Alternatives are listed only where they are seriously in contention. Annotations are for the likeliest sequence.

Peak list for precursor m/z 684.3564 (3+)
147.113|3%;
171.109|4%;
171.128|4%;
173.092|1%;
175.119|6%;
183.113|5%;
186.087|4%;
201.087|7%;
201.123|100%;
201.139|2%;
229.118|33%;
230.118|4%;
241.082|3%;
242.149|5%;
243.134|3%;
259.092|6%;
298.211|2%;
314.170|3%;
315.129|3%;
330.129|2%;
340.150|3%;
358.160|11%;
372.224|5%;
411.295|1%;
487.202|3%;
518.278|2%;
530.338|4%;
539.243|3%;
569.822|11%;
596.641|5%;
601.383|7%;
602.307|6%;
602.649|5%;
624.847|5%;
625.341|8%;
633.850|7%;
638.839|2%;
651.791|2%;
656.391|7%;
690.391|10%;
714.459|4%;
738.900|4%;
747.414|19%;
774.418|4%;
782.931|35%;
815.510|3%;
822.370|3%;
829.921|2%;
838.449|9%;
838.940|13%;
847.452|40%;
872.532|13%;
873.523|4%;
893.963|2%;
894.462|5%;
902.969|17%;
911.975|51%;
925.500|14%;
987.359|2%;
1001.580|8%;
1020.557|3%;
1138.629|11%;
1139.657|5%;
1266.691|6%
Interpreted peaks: 147.113 is y1, 173.092 is internal EA-CO, 186.087 is internal AN, 201.087 is internal EA, 201.123 is a2, 229.118 is b2, 241.082 is internal EE-H2O, 242.149 is internal IQ, 243.134 is internal LE, 259.092 is internal EE, 315.129 is internal EAN, 330.129 is internal EEA, 340.150 is b3-H2O, 358.160 is b3, 487.202 is b4, 530.338 is y4, 569.822 is y10^2, 601.383 is y5, 624.847 is y11-H2O^2, 625.341 is y11-NH3^2, 633.850 is y11^2, 690.391 is y12^2, 714.459 is y6, 738.900 is y13-NH3^2, 747.414 is y13^2, 774.418 is y14-NH3^2, 782.931 is y14^2, 815.510 is y7, 838.449 is y15-H2O^2, 838.940 is y15-NH3^2, 847.452 is y15^2, 872.532 is y8, 902.969 is y16-H2O^2, 911.975 is y16^2, 1001.580 is y9, 1138.629 is y10, 1266.691 is y11
Candidates, best first:
  DLEEANIQHEGTLANLRK (confidence 0.99)
PTMs: none | Elemental formula: C86H143N27O31 | Precursor mass error: +1.5 ppm | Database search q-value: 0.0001 | From protein: Myosin heavy chain, muscle (PSYICH_LOCUS1747, A0A9P0CBR1) | Species: Psylliodes chrysocephalus | Residues whose order the peaks leave open: D1-L2, N15-R17

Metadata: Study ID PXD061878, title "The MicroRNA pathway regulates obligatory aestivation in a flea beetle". Species: Psylliodes chrysocephalus. Sample conditions: material: whole body, adult females (pool of 4). Proteins were proteolysed with trypsin. MS2 spectra: HCD, acquired on Q Exactive.